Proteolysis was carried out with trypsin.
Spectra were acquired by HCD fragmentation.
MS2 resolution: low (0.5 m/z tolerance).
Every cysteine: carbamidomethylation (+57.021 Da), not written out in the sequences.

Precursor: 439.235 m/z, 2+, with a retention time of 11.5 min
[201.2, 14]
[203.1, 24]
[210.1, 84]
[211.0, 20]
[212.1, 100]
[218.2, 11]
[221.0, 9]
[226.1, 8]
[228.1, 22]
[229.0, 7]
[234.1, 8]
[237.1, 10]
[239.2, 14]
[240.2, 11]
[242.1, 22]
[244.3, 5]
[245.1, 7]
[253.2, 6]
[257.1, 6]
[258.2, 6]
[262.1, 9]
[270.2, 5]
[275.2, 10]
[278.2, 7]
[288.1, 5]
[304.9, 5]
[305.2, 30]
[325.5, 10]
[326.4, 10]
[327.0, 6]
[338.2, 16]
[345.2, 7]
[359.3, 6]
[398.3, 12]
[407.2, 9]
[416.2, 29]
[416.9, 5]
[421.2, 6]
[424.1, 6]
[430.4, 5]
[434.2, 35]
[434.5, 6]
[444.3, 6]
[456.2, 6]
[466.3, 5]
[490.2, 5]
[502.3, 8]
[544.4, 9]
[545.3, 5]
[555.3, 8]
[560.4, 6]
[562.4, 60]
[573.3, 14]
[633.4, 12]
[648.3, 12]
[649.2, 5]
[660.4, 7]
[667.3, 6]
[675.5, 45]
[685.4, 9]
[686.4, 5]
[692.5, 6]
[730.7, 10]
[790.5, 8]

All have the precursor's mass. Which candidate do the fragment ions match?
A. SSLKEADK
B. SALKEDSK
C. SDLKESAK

Option C.

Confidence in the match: firm, 99%
Fragment annotation: {"218.2": "y2", "305.2": "y3", "434.2": "y4", "562.4": "y5", "675.5": "y6", "338.2": "y6²⁺", "790.5": "y7", "203.1": "b2", "444.3": "b4", "573.3": "b5", "660.4": "b6", "201.2": "y2-NH3", "416.2": "y4-H2O", "544.4": "y5-H2O", "555.3": "b5-H2O"}